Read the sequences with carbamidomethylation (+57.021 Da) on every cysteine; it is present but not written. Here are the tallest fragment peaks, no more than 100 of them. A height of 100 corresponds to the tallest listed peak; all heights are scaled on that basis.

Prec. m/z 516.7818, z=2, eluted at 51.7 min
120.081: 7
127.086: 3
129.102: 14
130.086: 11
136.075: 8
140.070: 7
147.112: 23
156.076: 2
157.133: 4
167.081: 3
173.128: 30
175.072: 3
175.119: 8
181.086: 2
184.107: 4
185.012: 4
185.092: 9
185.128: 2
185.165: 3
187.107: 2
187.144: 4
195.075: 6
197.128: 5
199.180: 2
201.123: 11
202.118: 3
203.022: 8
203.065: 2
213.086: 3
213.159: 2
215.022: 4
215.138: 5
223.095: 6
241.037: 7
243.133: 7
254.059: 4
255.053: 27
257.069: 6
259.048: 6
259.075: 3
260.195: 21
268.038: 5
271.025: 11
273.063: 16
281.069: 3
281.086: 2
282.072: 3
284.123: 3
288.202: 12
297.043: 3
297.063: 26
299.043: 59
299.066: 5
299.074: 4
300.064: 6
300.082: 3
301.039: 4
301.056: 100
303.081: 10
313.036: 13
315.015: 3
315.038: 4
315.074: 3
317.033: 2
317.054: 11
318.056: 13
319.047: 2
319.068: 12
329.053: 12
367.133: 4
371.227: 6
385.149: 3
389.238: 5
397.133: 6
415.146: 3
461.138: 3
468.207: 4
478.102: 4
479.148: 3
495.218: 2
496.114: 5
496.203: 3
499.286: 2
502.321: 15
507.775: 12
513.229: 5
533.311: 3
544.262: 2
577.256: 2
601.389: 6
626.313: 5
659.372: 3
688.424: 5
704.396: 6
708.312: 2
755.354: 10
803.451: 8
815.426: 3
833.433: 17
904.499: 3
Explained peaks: y1 +K (147.112) | y2 +L (260.195) | y3 +E (389.238) | y4 +L (502.321) | y5 +V (601.389) | y6 +S (688.424) | y7 +D (803.451) | y8 +T (904.499) | y1-18 (129.102) | y1-17 (130.086) | y3-18 (371.227) | b2-17 (213.086) | b4-17 (415.146) | b5-18 (513.229) | b6-18 (626.313) | b7-18 (755.354) | a2 (202.118) | parent-18(2+) (507.775)
Sequence: QTDSVLELK
Certainty: 99%
PTMs: none
Molecular formula: C44H77N11O17
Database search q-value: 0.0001
Protein's organism: Homo sapiens
Measured neutral mass: 1031.549 Da
Residues the ladder does not order: none

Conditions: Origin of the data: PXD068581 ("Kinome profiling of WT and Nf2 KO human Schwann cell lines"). The sample under study is from Homo sapiens. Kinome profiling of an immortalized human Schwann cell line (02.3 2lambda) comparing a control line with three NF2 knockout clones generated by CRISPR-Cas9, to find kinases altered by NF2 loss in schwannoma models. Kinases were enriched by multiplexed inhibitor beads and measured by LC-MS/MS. Sample conditions: strain: hTERT ipn02.3 2lambda Schwann cell line; material: cultured Schwann cells; genotype: NF2 knockout; clone: NF2 knockout clone 3; medium: DMEM with 10% fetal bovine serum; extract: multiplexed kinase inhibitor bead (MIB) enrichment. Enzyme used for proteolysis: trypsin. The fragmentation method was HCD, and the measurements were made on Q Exactive HF.